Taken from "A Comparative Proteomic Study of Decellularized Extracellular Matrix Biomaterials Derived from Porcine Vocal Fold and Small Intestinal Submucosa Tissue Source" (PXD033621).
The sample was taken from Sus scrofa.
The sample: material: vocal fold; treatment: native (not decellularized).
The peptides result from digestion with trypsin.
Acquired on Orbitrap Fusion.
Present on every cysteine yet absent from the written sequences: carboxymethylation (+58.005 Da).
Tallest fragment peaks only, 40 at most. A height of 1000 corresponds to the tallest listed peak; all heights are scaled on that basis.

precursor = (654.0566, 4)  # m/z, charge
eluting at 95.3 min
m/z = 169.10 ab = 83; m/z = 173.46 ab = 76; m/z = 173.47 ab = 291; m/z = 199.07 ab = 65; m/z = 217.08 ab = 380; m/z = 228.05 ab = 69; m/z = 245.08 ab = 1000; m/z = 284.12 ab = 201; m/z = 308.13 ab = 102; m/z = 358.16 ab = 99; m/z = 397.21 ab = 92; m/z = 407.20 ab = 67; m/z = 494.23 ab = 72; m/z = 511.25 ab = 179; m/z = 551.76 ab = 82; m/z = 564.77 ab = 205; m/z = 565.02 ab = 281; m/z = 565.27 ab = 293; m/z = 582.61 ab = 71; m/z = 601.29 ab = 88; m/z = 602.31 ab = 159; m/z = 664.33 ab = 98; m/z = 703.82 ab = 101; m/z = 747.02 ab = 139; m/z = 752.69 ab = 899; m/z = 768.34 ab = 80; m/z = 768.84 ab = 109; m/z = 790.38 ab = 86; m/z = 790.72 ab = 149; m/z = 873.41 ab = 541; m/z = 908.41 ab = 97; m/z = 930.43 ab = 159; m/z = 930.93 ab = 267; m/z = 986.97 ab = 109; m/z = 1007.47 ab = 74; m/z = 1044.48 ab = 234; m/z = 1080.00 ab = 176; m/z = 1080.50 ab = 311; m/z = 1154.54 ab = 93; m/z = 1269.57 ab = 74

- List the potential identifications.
  DELPADLNPLEHDFVEDKEVCK (confidence 99%)

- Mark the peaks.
  169.10	internal-PA
217.08	a(2)
245.08	b(2)
284.12	internal-PAD
308.13	y(2)
358.16	b(3)
397.21	internal-LPAD
407.20	y(3)
511.25	internal-PADLN
564.77	y(19)++++
565.02	y(19)++++ M+1
565.27	y(19)++++ M+2
582.61	y(14)+++
664.33	y(5)
703.82	y(11)++
752.69	y(19)+++
768.34	y(12)++
768.84	y(12)++ M+1
790.38	y(20)+++
790.72	y(20)+++ M+1
873.41	y(14)++
908.41	y(7)
930.43	y(15)++
930.93	y(15)++ M+1
986.97	y(16)++
1007.47	y(8)
1044.48	y(17)++
1080.00	y(18)++
1080.50	y(18)++ M+1
1154.54	y(9)
1269.57	y(10)